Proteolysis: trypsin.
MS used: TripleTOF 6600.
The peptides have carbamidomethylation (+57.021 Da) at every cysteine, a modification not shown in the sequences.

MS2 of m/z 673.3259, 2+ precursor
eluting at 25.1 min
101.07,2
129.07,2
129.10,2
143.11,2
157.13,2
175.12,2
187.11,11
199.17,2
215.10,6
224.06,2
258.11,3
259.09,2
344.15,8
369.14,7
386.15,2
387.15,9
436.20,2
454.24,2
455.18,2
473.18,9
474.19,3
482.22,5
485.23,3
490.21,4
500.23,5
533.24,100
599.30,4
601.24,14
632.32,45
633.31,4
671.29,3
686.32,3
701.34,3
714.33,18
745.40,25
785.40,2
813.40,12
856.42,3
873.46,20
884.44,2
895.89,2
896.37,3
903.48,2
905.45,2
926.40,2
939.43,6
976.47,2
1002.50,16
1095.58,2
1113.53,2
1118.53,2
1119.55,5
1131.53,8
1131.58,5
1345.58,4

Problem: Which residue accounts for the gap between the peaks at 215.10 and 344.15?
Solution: The difference is 129.05, which corresponds to glutamate (E), residue mass 129.04.

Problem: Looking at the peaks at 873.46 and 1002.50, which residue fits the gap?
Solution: The spacing of 129.04 matches glutamate (E), whose residue mass is 129.04.

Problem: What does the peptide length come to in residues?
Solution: Number of residues: 11.

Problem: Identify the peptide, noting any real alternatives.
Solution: DVEEQIVPTCR - 0.99

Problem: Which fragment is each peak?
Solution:
- y4, 533.24
- y5, 632.32
- y6, 745.40
- y7, 873.46
- b6, 714.33
- y8, 1002.50
- b5, 601.24
- b7, 813.40
- a2, 187.11
- b3, 344.15
- y9, 1131.53
- b2, 215.10
- internal-EQ, 258.11
- y7-NH3, 856.42
- y3, 436.20
- b4-H2O, 455.18
- a7, 785.40
- y9-H2O, 1113.53
- y1, 175.12

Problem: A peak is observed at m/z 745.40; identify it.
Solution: The signal at m/z 745.40 corresponds to y6, namely the last 6 residues (IVPTCR), charge 1+.

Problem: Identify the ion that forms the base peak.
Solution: The peak at m/z 533.24 belongs to y4, i.e. the last 4 residues (PTCR), charge 1+.

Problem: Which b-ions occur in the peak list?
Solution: b2, b3, b5, b6 and b7.

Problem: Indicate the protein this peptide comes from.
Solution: Aldo-keto reductase (CEY00_Acc01685, A0A2R6RX30), residues 186 to 196.